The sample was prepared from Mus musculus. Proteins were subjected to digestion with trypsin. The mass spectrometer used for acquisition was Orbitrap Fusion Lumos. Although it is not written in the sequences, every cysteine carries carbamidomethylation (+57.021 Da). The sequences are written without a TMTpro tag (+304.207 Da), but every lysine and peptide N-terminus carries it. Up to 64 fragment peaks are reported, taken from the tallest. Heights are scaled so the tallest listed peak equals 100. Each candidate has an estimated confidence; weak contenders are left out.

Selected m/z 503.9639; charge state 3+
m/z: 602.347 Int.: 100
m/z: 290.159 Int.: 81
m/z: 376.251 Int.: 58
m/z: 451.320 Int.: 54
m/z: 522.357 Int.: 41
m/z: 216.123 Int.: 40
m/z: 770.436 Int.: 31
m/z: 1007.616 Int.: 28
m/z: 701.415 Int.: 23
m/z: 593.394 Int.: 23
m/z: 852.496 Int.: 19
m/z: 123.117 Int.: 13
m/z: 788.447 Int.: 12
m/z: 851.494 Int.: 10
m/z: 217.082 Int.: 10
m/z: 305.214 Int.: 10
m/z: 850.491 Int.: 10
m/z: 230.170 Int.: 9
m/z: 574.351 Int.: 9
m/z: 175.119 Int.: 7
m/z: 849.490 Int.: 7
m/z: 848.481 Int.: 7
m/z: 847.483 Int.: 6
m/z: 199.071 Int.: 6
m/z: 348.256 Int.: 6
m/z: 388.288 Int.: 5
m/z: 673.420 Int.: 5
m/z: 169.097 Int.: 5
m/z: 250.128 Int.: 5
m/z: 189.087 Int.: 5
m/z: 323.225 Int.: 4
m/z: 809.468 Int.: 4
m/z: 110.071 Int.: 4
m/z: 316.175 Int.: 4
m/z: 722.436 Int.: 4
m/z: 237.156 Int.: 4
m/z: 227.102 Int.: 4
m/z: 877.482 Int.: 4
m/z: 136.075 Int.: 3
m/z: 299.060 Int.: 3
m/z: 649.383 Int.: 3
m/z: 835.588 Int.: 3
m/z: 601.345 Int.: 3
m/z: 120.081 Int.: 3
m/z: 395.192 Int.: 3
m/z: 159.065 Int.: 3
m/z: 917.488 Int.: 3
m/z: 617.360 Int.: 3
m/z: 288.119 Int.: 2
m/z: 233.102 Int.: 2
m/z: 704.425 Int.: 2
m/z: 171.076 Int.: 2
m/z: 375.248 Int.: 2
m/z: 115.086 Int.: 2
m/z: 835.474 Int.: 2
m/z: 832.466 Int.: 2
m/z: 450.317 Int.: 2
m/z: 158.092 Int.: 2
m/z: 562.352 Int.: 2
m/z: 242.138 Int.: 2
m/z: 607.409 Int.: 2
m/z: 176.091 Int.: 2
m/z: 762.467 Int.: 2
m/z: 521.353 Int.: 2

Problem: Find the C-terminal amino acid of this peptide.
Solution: K = lysine.

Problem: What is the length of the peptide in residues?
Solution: 9 residues long.

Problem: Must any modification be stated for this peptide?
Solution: Negative.

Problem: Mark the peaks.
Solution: y1 (451.320), y2 (522.357), y3 (593.394), y4 (722.436), y5 (809.468), b1 (376.251), b3 (602.347), b4 (701.415), b5 (788.447), b6 (917.488), y4-H2O (704.425), b5-H2O (770.436), a1 (348.256), a3 (574.351), a4 (673.420), internal SE-CO (189.087), internal SE-H2O (199.071), internal SE (217.082), internal PE (227.102), internal SEA (288.119), intact tag (305.214)

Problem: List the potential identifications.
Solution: APEVSEAAK [99%]

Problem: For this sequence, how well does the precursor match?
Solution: theoretical_mz=503.9638; error=+0.2 ppm.

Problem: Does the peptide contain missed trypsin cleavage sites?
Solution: None.